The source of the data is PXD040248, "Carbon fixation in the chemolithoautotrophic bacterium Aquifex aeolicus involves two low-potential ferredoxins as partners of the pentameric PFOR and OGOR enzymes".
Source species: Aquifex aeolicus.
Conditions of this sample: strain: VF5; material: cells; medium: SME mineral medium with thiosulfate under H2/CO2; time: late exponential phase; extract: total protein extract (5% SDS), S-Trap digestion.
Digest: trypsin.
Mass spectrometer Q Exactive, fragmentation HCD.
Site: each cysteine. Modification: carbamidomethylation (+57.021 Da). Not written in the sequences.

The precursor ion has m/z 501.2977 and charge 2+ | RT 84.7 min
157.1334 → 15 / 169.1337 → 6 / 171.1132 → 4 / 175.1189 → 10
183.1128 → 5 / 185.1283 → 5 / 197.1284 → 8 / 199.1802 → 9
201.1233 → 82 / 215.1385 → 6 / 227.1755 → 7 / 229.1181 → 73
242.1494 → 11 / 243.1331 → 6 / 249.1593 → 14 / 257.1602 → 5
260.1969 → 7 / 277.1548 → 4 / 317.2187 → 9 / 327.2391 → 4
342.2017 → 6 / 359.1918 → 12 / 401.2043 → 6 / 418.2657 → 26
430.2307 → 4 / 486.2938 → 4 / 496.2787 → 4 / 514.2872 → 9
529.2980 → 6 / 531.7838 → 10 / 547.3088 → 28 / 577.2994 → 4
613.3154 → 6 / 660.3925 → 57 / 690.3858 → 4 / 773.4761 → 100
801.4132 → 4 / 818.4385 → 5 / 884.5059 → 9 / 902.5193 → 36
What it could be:
1) VEILETGIK 99%
Chemical formula: C45H80N10O15 | Precursor error: +0.4 ppm | Protein: ATP synthase subunit beta (atpD, O67828) | Protein positions: 137-145 | Precursor neutral mass: 1000.581 Da
Assignments: GI internal 171.1132, IL-CO internal 199.1802, a2 201.1233, EI-CO internal 215.1385, IL internal 227.1755, b2 229.1181, EI internal 243.1331, y2 260.1969, y3 317.2187, b3 342.2017, LETG internal 401.2043, y4 418.2657, y5-H2O 529.2980, y5 547.3088, y6 660.3925, y7 773.4761, y8-H2O 884.5059, y8 902.5193